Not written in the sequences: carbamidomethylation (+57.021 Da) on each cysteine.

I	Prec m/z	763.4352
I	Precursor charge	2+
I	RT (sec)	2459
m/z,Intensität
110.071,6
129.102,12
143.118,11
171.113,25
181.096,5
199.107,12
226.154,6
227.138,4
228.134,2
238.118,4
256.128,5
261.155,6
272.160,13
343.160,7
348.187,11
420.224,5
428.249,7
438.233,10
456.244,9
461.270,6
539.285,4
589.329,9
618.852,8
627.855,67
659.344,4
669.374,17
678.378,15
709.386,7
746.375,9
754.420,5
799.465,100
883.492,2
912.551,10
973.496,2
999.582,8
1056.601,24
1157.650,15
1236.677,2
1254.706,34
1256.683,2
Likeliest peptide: GLTPTGSLPLGALSGGK (99%)
Modified residues: none
Share of listed intensity explained: 87%
Backbone bonds with an ion: 11 of 16
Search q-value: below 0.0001
From protein: Serine/threonine specific protein phosphatases domain-containing protein (NEZAVI_LOCUS13695, A0A9P0MUG4)
Residues: 249-265
Protein's organism: Nezara viridula
Observed mass: 1524.856 Da
Residues whose order the peaks leave open: G1-L2, P9-L10, G11-A12, G15-K17
Peak assignments: 129.10 is y1-H2O+, 143.12 is a2+, 171.11 is b2+, 181.10 is internal TP-H2O, 199.11 is internal TP, 238.12 is internal PTG-H2O, 256.13 is internal PTG, 261.16 is y3+, 272.16 is b3+, 343.16 is internal PTGS, 348.19 is y4+, 456.24 is internal PTGSL, 461.27 is y5+, 589.33 is y7+, 618.85 is y14-H2O++, 627.86 is y14++, 669.37 is y15-H2O++, 678.38 is y15++, 709.39 is b8-H2O+, 754.42 is p-H2O++, 799.47 is y9+, 912.55 is y10+, 999.58 is y11+, 1056.60 is y12+, 1157.65 is y13+, 1254.71 is y14+

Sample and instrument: The sample was prepared from Nezara viridula. Digestion protease: trypsin. Instrument of acquisition: Q Exactive Plus.